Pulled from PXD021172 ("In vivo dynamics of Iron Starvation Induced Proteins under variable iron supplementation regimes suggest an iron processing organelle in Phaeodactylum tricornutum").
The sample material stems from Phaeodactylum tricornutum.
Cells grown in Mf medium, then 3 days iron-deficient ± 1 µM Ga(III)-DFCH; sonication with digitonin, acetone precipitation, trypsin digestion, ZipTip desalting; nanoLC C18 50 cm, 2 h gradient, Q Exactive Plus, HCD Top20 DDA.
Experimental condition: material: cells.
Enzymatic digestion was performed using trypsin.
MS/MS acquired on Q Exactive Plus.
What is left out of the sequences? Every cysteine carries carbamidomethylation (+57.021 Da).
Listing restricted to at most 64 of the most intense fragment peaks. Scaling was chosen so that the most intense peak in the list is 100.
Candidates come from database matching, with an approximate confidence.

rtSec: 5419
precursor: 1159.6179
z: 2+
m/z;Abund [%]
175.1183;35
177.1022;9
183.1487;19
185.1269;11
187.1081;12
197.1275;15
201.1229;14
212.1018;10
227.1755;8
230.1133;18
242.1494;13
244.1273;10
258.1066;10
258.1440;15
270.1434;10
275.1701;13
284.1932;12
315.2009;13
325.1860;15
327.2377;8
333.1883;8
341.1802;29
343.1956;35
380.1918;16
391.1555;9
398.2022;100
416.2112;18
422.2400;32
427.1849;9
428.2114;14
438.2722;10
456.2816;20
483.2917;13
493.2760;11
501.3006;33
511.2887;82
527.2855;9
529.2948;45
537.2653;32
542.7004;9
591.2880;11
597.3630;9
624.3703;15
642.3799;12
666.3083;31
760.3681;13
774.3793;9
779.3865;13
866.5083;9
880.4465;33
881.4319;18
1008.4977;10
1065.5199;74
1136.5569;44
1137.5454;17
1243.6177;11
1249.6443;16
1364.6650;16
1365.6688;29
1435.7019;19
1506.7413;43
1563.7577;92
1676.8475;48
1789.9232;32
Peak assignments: 185.1269 = internal LA; 187.1081 = b_2; 201.1229 = internal VT; 212.1018 = internal QT-18; 227.1755 = internal II; 230.1133 = internal QT; 242.1494 = internal AGI; 258.1066 = internal AAD; 258.1440 = y_2-17; 270.1434 = b_3-18; 275.1701 = y_2; 325.1860 = internal QTL-18; 341.1802 = b_4-18; 343.1956 = internal QTL; 398.2022 = b_5-18; 416.2112 = b_5; 422.2400 = y_3; 501.3006 = a_6; 511.2887 = b_6-18; 529.2948 = b_6; 537.2653 = y_4; 624.3703 = b_7-18; 642.3799 = b_7; 666.3083 = y_5; 779.3865 = y_6; 880.4465 = y_7; 1008.4977 = y_8; 1065.5199 = y_9; 1136.5569 = y_10; 1249.6443 = y_11; 1364.6650 = y_12; 1435.7019 = y_13; 1506.7413 = y_14; 1563.7577 = y_15; 1676.8475 = y_16; 1789.9232 = y_17
Possible peptides: {"SVTAGIILGAADLAGQTLEDFQK": 0.99}
Calculated monoisotopic mass: 2317.2165 Da; Taxon: Phaeodactylum tricornutum